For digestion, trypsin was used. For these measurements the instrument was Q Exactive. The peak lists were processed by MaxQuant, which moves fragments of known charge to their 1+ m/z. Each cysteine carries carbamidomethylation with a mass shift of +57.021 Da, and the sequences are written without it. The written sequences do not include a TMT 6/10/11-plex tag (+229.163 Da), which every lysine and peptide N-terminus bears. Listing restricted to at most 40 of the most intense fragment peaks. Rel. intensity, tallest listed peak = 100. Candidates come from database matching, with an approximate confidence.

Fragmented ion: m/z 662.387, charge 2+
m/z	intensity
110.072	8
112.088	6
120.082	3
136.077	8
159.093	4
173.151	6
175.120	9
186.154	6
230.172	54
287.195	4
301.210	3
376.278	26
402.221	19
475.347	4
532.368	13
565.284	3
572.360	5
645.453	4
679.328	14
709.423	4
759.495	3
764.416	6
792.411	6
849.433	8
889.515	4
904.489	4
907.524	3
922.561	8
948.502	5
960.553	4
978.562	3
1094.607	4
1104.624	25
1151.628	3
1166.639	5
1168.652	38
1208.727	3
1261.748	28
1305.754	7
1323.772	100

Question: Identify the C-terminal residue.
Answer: Lysine, written K.

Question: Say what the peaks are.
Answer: y(1) +K (376.278); y(2) +V (475.347); y(3) +G (532.368); y(4) +I (645.453); y(5) +N (759.495); y(6) +Y (922.561); b(1) +G (287.195); b(2) +N(deam) (402.221); b(3) +Y (565.284); b(4) +N (679.328); b(5) +I (792.411); b(6) +G (849.433); b(7) +V (948.502); a(5) (764.416); precursor (1323.772); immonium Y (136.077); tag ion (230.172)

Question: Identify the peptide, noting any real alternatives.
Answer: GN(deam)YNIGVK
Conf.: confident, 99%

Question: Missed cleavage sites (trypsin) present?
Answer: Missed sites: 0.

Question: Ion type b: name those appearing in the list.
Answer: b1, b2, b3, b4, b5, b6 and b7.

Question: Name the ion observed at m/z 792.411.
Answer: The peak at m/z 792.411 is b(5): the first 5 residues (GNYNI), charge 1+.

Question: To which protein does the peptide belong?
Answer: Large ribosomal subunit protein uL5 (rplE, Q0K631), residues 127 to 134.